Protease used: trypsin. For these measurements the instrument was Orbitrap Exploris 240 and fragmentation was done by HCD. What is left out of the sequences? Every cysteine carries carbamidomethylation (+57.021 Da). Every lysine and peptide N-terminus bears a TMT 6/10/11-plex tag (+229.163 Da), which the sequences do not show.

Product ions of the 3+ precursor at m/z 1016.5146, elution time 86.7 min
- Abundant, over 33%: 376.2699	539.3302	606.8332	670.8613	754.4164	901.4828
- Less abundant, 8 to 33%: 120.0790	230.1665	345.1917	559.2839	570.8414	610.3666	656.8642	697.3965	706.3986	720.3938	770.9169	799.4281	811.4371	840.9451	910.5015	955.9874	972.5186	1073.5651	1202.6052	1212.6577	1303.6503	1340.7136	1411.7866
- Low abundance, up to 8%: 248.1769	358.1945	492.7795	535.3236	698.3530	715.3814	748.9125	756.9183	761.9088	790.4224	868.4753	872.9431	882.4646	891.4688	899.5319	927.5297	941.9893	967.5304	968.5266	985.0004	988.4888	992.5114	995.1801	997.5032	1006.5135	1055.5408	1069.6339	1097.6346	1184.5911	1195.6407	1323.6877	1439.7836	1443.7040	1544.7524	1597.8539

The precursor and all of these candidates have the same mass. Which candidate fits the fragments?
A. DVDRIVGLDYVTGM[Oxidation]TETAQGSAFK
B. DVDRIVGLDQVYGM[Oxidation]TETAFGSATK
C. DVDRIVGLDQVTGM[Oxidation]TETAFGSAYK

C, i.e. DVDRIVGLDQVTGM[Oxidation]TETAFGSAYK. b and y ions matched in the spectrum: 10 for A, 15 for B and 27 for C.

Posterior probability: 99%
Fragment assignments: 376.27: y1, 539.33: y2, 610.37: y3, 697.40: y4, 754.42: y5, 901.48: y6, 972.52: y7, 1073.57: y8, 1202.61: y9, 1303.65: y10, 345.19: b1, 559.28: b3, 715.38: b4, 358.19: b4^2, 927.53: b6, 492.78: b7^2, 1097.63: b8, 1212.66: b9, 606.83: b9^2, 1340.71: b10, 670.86: b10^2, 1439.78: b11, 720.39: b11^2, 770.92: b12^2, 1597.85: b13, 799.43: b13^2, 872.94: b14^2, 1184.59: y9-H2O, 1443.70: y12-CH4SO, 1544.75: y13-CH4SO, 698.35: b4-NH3, 811.44: b5-NH3, 910.50: b6-NH3, 967.53: b7-NH3, 1195.64: b9-NH3, 1323.69: b10-NH3, 761.91: b12-H2O^2, 790.42: b13-H2O^2, 899.53: a6, 1069.63: a8, 1411.79: a11, 995.18: parent-CH4SO^3, 120.08: F immonium, 230.17: cleaved tag, 968.53: b7-NH3 iso1